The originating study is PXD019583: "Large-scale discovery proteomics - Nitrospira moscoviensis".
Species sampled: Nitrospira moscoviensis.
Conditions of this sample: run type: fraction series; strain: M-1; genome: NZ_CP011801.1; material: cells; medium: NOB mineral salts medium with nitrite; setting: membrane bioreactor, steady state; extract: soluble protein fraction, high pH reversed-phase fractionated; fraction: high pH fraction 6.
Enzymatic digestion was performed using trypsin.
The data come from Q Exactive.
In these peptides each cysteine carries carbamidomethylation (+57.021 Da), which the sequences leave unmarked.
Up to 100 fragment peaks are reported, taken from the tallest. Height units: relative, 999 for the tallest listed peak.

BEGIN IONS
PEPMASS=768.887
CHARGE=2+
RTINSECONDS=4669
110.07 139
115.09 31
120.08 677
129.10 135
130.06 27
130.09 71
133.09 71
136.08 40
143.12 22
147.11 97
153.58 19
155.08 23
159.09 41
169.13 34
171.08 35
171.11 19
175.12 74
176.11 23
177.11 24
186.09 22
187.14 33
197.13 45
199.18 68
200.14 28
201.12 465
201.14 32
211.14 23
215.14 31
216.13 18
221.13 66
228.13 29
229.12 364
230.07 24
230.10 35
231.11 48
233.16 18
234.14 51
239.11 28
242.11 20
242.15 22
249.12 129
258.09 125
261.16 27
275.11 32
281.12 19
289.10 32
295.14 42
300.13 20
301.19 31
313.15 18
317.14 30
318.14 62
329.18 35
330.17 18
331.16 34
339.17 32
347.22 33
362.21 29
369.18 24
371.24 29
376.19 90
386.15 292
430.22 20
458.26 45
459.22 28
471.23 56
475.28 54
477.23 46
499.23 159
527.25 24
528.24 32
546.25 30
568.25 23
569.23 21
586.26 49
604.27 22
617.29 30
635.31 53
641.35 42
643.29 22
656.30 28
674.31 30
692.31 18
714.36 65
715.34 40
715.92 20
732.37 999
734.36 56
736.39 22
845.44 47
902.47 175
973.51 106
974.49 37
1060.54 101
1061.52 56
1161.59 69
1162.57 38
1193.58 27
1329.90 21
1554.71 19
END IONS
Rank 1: DLFTSAGIPCQLSK
Confidence: 0.99
Mods: only the fixed ones
Theoretical neutral mass: 1535.7654 Da
Matched intensity: 69%
Backbone bonds with an ion: 10 of 13
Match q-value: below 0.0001
Protein: 2-dehydropantoate 2-reductase (NITMOv2_2466, A0A0K2GDD7)
Taxon: Nitrospira moscoviensis
Measured neutral mass: 1535.759 Da
Peak identities: 732.37 -> y6; 120.08 -> Imm-F; 201.12 -> a2; 229.12 -> b2; 386.15 -> int. PCQ; 499.23 -> int. IPCQ; 129.10 -> y1-H2O; 249.12 -> int. FT; 258.09 -> int. PC; 973.51 -> y9; 1060.54 -> y10; 147.11 -> y1; 376.19 -> b3; 130.09 -> y1-NH3; 1161.59 -> y11; 221.13 -> int. FT-CO; 714.36 -> y6-H2O; 475.28 -> y4; 234.14 -> y2; 586.26 -> int. PCQLS; 231.11 -> int. FT-H2O; 477.23 -> b4; 458.26 -> y4-NH3; 715.34 -> y6-NH3; 230.10 -> int. PC-CO; 329.18 -> int. QLS; 347.22 -> y3; 289.10 -> int. CQ; 317.14 -> int. TSAG; 674.31 -> b7-H2O; 546.25 -> b5-H2O; 617.29 -> b6-H2O; 362.21 -> int. LFT; 459.22 -> b4-H2O; 261.16 -> int. LF; 211.14 -> int. IP; 143.12 -> int. GI-CO; 242.15 -> int. QL; 171.11 -> int. GI; 216.13 -> y2-H2O; 233.16 -> int. LF-CO; 692.31 -> b7